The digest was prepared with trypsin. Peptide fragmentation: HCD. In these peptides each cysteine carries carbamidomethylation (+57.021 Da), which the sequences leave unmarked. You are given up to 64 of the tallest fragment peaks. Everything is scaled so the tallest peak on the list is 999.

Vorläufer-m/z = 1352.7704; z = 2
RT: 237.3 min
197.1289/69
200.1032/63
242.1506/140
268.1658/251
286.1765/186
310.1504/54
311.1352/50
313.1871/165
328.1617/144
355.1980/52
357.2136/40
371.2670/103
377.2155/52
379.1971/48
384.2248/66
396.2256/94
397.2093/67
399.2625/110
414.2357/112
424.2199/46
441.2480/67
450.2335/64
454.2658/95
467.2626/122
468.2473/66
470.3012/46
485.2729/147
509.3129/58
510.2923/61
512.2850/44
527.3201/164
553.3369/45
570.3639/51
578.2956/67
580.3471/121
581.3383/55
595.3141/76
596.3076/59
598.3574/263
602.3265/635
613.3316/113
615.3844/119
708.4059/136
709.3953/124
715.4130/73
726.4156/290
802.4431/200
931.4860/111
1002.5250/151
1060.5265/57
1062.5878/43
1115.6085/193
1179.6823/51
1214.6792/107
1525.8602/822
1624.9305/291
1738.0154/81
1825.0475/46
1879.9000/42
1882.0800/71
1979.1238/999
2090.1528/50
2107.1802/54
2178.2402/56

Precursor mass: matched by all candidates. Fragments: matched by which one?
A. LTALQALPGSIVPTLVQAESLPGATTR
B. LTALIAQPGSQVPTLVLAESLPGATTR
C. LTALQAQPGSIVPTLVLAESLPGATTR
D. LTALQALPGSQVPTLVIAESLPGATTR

C, LTALQAQPGSIVPTLVLAESLPGATTR.

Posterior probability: 99%
Explained peaks: 377.2155 [y3+], 602.3265 [y6+], 715.4130 [y7+], 802.4431 [y8+], 931.4860 [y9+], 1002.5250 [y10+], 1115.6085 [y11+], 1214.6792 [y12+], 1525.8602 [y15+], 1624.9305 [y16+], 1738.0154 [y17+], 1825.0475 [y18+], 1882.0800 [y19+], 1979.1238 [y20+], 2107.1802 [y21+], 286.1765 [b3+], 399.2625 [b4+], 527.3201 [b5+], 598.3574 [b6+], 726.4156 [b7+], 1179.6823 [b12+], 2090.1528 [y21-NH3+], 197.1289 [b2-H2O+], 268.1658 [b3-H2O+], 509.3129 [b5-H2O+], 510.2923 [b5-NH3+], 580.3471 [b6-H2O+], 708.4059 [b7-H2O+], 709.3953 [b7-NH3+], 1062.5878 [b11-H2O+], 371.2670 [a4+], 570.3639 [a6+], 200.1032 [internal QA], 242.1506 [internal LQ], 313.1871 [internal ALQ], 328.1617 [internal QAQ], 355.1980 [internal PGSI], 357.2136 [internal GSIV], 384.2248 [internal ALQA], 414.2357 [internal TALQ], 441.2480 [internal LQAQ], 454.2658 [internal PGSIV]